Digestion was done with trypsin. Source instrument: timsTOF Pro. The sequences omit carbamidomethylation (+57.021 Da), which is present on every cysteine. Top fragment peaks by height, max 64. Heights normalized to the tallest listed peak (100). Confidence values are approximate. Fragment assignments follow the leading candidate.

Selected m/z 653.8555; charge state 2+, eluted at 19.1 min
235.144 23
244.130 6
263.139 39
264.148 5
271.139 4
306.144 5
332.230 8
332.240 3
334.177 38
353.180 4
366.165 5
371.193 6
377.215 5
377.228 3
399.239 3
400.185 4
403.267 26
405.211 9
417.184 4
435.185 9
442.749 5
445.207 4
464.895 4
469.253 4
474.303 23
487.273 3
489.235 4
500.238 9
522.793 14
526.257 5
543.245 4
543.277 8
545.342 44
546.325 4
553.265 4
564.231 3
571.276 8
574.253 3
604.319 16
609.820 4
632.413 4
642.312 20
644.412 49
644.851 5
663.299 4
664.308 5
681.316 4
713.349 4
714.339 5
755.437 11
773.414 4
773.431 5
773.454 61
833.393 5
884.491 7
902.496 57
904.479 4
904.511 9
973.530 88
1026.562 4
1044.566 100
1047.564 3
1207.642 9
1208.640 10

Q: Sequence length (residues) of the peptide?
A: Length: 13 residues.

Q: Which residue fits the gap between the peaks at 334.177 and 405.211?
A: Spacing 71.034 -> alanine (A), residue mass 71.037.

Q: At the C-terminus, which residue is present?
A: Lysine, written K.

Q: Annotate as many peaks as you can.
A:
235.14 → a2
263.14 → b2
271.14 → int. AAAG
306.14 → int. YAA
332.23 → y3
334.18 → b3
371.19 → int. EVAA
403.27 → y4
405.21 → b4
435.19 → int. YAAE
442.75 → y9-H2O++
474.30 → y5
487.27 → y10++
522.79 → y11++
545.34 → y6
604.32 → y12++
644.41 → y7
644.85 → parent-H2O++
663.30 → b6
755.44 → y8-H2O
773.45 → y8
833.39 → b8
884.49 → y9-H2O
902.50 → y9
973.53 → y10
1026.56 → y11-H2O
1044.57 → y11
1207.64 → y12
1208.64 → y12 isotope

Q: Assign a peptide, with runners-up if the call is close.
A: VYAAEEVAAAGKK
Assignment confidence: firm

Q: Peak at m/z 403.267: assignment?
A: m/z: 403.267 | Ion: y4 | Description: the last 4 residues (AGKK), charge 1+

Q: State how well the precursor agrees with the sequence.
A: The computed m/z is 653.8537; the error is therefore +2.7 ppm.

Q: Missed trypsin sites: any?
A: Yes, 1; the enzyme did not cut after K12.

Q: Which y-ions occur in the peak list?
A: y3, y4, y5, y6, y7, y8, y9, y10, y11 and y12.